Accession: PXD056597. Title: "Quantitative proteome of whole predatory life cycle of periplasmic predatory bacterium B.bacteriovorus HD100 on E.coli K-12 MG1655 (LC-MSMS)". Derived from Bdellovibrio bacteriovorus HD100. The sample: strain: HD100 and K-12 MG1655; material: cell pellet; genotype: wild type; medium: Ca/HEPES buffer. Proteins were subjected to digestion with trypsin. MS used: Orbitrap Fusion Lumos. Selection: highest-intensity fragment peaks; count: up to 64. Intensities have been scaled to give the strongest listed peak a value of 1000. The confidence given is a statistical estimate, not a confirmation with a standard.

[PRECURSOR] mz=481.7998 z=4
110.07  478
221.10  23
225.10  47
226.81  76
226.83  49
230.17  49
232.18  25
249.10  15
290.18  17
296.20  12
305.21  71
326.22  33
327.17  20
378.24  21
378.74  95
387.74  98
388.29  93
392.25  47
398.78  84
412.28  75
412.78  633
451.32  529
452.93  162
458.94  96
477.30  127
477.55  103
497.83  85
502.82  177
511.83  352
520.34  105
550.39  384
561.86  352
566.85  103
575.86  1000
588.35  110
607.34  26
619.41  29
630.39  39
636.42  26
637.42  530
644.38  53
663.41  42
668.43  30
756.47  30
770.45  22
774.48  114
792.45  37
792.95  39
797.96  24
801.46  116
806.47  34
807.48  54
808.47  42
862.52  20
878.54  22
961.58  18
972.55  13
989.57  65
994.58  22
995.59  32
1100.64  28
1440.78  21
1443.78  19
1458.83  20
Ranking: {"(+304.21)-SK(+304.21)PTQHSVK(+304.21)": "99%"}
PTMs: a TMTpro tag on the N-terminus, a TMTpro tag on K2 and a TMTpro tag on K9
Error: -1.2 ppm
Matched intensity: 70%
Backbone bonds with an ion: 7 of 8
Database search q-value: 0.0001
Measured neutral mass: 1923.170 Da
Order not fixed by the main ion series: P3-T4
Fragment annotation:
- y1+, 451.32
- y2+, 550.39
- y3+, 637.42
- y4+, 774.48
- y4++, 387.74
- y7+, 1100.64
- b1+, 392.25
- b2++, 412.78
- b4++, 511.83
- b5++, 575.86
- b6++, 644.38
- b7+++, 458.94
- y3-H2O+, 619.41
- y4-H2O+, 756.47
- y4-H2O++, 378.74
- b4-H2O++, 502.82
- b5-H2O++, 566.85
- parent-H2O++++, 477.30
- parent-NH3++++, 477.55
- HS internal, 225.10
- PTQ internal, 327.17
- imm H, 110.07
- cleaved tag, 305.21